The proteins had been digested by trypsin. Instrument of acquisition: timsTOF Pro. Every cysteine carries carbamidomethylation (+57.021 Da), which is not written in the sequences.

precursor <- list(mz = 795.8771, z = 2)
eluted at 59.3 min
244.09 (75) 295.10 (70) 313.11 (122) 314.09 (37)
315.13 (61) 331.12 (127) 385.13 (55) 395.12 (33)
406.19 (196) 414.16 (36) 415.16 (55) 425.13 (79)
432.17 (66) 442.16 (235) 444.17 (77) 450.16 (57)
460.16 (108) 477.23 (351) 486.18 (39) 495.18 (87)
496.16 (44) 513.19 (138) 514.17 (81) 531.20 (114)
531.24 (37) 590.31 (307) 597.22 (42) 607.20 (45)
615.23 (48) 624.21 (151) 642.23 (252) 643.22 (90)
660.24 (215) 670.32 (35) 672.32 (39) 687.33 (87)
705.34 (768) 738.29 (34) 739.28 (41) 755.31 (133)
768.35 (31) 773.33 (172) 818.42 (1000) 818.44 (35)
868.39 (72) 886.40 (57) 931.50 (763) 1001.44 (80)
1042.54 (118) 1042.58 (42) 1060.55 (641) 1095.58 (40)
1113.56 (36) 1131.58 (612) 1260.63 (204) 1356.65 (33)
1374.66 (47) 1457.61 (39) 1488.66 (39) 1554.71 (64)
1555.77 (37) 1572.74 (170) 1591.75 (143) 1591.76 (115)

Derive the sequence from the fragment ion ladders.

The precursor's neutral mass is 1589.740 Da, given m/z 795.8771 and charge 2+.

y-ion series, C-terminus onward, starting at 19.018 (water plus a proton):
y ion 406.19: +387.17 = a gap, not read here
y ion 477.23: +71.04 = A
y ion 590.31: +113.08 = L/I
y ion 705.34: +115.03 = D
y ion 818.42: +113.08 = L/I
y ion 931.50: +113.08 = L/I
y ion 1060.55: +129.05 = E
y ion 1131.58: +71.03 = A
y ion 1260.63: +129.05 = E
y ion 1374.66: +114.03 = N
MH+ exceeds the last y ion by 216.09, corresponding to a gap, perhaps D + T, or E + S

We read the b series from the N-terminus, starting from a proton (1.007):
b ion 331.12: +330.11 = a gap, not read here
b ion 460.16: +129.04 = E
b ion 531.20: +71.04 = A
b ion 660.24: +129.04 = E
b ion 773.33: +113.09 = L/I
b ion 886.40: +113.07 = L/I
b ion 1001.44: +115.04 = D

Combined: [216.09]NEAELLDLA[387.17]. These steps give only the mass of each gap. L stands for leucine or isoleucine, which have the same mass.

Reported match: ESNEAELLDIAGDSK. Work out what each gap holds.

216.09 Da is ES, whose residues add up to 216.075.
387.17 Da is GDSK, whose residues add up to 387.175.
Calculated mass 1589.742 Da; observed 1589.740 Da.

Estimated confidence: firm, 99%
Peak identities: 244.09 [internal NE]; 313.11 [b3-18]; 314.09 [b3-17]; 315.13 [internal NEA]; 331.12 [b3]; 406.19 [y4]; 432.17 [a4]; 442.16 [b4-18]; 444.17 [internal NEAE]; 460.16 [b4]; 477.23 [y5]; 513.19 [b5-18]; 514.17 [b5-17]; 531.20 [b5]; 590.31 [y6]; 642.23 [b6-18]; 643.22 [b6-17]; 660.24 [b6]; 687.33 [y7-18]; 705.34 [y7]; 755.31 [b7-18]; 773.33 [b7]; 818.42 [y8]; 886.40 [b8]; 931.50 [y9]; 1001.44 [b9]; 1042.54 [y10-18]; 1060.55 [y10]; 1113.56 [y11-18]; 1131.58 [y11]; 1260.63 [y12]; 1356.65 [y13-18]; 1374.66 [y13]